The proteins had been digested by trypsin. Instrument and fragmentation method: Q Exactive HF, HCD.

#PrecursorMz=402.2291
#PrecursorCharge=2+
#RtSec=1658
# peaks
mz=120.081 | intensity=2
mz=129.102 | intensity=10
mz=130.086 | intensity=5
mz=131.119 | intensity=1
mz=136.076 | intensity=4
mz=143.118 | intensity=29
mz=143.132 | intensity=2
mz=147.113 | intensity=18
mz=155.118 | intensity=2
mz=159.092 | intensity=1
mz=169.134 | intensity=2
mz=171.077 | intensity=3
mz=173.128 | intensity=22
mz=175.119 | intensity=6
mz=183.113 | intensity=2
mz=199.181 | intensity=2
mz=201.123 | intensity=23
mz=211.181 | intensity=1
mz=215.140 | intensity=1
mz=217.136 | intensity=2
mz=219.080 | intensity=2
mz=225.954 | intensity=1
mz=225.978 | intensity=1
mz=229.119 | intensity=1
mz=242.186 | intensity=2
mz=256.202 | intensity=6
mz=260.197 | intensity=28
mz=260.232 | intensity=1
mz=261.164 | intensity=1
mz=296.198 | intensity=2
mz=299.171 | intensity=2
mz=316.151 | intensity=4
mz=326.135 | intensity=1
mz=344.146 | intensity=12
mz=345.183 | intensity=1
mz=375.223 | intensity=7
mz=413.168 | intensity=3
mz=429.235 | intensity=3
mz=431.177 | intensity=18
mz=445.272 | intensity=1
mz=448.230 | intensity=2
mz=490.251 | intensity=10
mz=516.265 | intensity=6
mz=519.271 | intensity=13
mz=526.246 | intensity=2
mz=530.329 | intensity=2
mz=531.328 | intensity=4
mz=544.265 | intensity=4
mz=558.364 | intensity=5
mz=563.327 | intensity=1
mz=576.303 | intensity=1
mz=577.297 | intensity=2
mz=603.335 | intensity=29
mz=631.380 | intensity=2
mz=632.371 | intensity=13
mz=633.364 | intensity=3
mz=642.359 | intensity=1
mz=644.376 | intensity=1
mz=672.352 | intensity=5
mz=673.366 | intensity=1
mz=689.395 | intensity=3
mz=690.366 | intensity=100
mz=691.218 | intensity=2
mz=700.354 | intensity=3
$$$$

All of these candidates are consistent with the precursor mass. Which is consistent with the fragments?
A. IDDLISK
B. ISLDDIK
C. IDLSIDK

Final answer: B, ISLDDIK. Looking at matched b and y ions, we get 4 for A, 9 for B and 5 for C.

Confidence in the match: strong
Ion assignments: y6 = 690.366, y5 = 603.335, y2 = 260.197, b2 = 201.123, a2 = 173.128, internal-SLDD = 431.177, y1 = 147.113, internal-LDD = 344.146, y1-18 = 129.102, y4 = 490.251, y3 = 375.223, a5 = 516.265, y6-18 = 672.352, y1-17 = 130.086, internal-SLD = 316.151, b5 = 544.265, b4 = 429.235, y2-18 = 242.186, b5-18 = 526.246, b3-18 = 296.198, b2-18 = 183.113, internal-LD = 229.119